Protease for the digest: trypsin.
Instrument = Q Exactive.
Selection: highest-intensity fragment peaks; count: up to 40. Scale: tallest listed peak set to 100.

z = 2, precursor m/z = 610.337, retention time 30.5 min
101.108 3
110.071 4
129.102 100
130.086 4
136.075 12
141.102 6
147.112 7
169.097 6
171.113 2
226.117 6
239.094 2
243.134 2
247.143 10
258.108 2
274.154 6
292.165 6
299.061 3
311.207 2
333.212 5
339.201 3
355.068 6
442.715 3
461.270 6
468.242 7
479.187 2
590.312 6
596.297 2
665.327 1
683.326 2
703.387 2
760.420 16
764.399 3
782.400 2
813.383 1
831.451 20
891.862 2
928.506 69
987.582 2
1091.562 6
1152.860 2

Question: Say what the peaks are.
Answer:
y1-H2O: 129.102
y9: 928.506
y8: 831.451
y7: 760.420
imm. Y: 136.075
internal-PAGLE: 468.242
y1: 147.112
y10: 1091.562
y4: 461.270
b2: 292.165
internal-PA-CO: 141.102
internal-PAG: 226.117
b2-H2O: 274.154
y5: 590.312
internal-PA: 169.097
y3: 333.212
y1-NH3: 130.086
internal-PAGL: 339.201
a1: 101.108
internal-PAGLEQ: 596.297
y6: 703.387
internal-EQ: 258.108
internal-LE: 243.134
internal-GL: 171.113

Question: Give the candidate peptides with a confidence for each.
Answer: KYPAGLEQSVK (prob. 99%)

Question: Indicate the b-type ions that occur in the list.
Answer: b2.

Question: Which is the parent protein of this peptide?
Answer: Pyruvate, phosphate dikinase (HMPREF9195_01459, A0AA87NQM2, Treponema medium), residues 62 to 72.

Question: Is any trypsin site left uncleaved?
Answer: Total missed: 1 (after K1).

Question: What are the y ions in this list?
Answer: y1, y3, y4, y5, y6, y7, y8, y9 and y10.